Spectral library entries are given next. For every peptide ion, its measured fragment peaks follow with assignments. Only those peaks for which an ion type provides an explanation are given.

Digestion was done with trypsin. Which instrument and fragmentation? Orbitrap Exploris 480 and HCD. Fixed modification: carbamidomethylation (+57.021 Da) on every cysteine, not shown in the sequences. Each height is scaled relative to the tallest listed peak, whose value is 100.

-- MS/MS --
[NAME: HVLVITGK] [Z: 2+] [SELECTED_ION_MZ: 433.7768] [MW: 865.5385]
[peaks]
110.071/100 <imm(H)>
129.102/77 <y1-H2O>
130.086/22 <y1-NH3>
147.113/43 <y1>
186.126/14 <y2-H2O>
204.135/14 <y2>
209.139/39 <a2>
237.134/26 <b2>
305.182/13 <y3>
630.417/26 <y6>
Confidence: 0.99

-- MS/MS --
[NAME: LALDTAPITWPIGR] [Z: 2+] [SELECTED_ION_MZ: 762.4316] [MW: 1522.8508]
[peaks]
157.133/8 <a2>
175.119/2 <y1>
183.149/2 <int. PI-CO>
185.128/19 <b2>
211.144/3 <int. PI>
229.117/2 <int. LD>
232.140/2 <y2>
268.166/2 <int. PIG>
270.108/2 <int. DTA-H2O>
288.118/2 <int. DTA>
298.213/3 <b3>
300.155/4 <int. ALD>
312.155/4 <int. LDT-H2O>
330.166/5 <int. LDT>
401.202/7 <int. ALDT>
413.239/6 <b4>
442.276/17 <y4>
470.273/5 <y8^2>
496.276/3 <b5-H2O>
514.287/3 <b5>
567.313/5 <b6-H2O>
585.323/5 <b6>
628.355/7 <y5>
729.403/10 <y6>
842.487/3 <y7>
939.539/100 <y8>
1010.576/17 <y9>
1111.625/14 <y10>
1226.651/16 <y11>
1339.734/5 <y12>
Confidence: 0.99

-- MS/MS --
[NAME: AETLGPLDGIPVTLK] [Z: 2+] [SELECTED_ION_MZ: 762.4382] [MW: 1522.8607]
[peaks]
129.102/10 <y1-H2O>
147.113/13 <y1>
155.081/10 <int. GP>
173.092/13 <a2>
173.128/10 <int. VT-CO>
187.143/19 <int. TL-CO>
201.087/29 <b2>
201.122/10 <int. VT>
215.139/10 <int. TL>
260.197/7 <y2>
284.123/36 <b3-H2O>
302.134/52 <b3>
326.170/6 <int. PLD>
361.243/9 <y3>
369.213/9 <int. TLGP>
383.192/12 <int. GPLD>
397.209/12 <b4-H2O>
454.229/13 <b5-H2O>
472.240/9 <b5>
496.277/7 <int. PLDGI>
526.821/18 <y10^2>
557.368/69 <y5>
727.470/24 <y7>
842.499/29 <y8>
955.577/9 <y9>
1052.632/68 <y10>
1109.655/100 <y11>
1222.736/12 <y12>
Confidence: 0.99